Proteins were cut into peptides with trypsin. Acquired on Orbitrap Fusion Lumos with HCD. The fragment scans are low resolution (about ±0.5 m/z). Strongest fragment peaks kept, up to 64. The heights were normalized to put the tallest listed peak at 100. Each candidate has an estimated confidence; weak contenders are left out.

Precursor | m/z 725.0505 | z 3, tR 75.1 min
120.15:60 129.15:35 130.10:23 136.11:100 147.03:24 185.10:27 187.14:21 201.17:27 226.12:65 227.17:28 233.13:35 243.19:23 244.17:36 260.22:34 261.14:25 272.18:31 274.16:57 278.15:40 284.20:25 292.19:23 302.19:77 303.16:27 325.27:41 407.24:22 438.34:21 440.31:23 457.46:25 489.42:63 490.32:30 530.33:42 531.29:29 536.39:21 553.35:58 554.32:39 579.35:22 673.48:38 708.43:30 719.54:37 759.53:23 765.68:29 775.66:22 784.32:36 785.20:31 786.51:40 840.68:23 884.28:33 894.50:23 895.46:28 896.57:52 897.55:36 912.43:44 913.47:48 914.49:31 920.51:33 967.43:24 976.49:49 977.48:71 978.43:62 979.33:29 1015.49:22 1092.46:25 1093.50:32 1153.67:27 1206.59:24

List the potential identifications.
YNESLELEDAIHTAILTLK (confidence 0.99)

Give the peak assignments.
| m/z | ion |
|---|---|
| 147.03 | y1 +K |
| 260.22 | y2 +L |
| 759.53 | y7 |
| 896.57 | y8 +H |
| 784.32 | y14++ |
| 840.68 | y15++ +L |
| 884.28 | y16++ +S |
| 278.15 | b2 +YN |
| 407.24 | b3 +E |
| 1093.50 | b9 |
| 129.15 | y1-H2O |
| 243.19 | y2-NH3 |
| 457.46 | y4-NH3 |
| 579.35 | a5 |
| 136.11 | imm. Y |
| 897.55 | y8 isotope |

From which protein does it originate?
Proteasome subunit alpha type (A0A913X4F4), residues 177 to 195.

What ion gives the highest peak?
The signal at m/z 136.11 is annotated imm. Y: the immonium ion of tyrosine.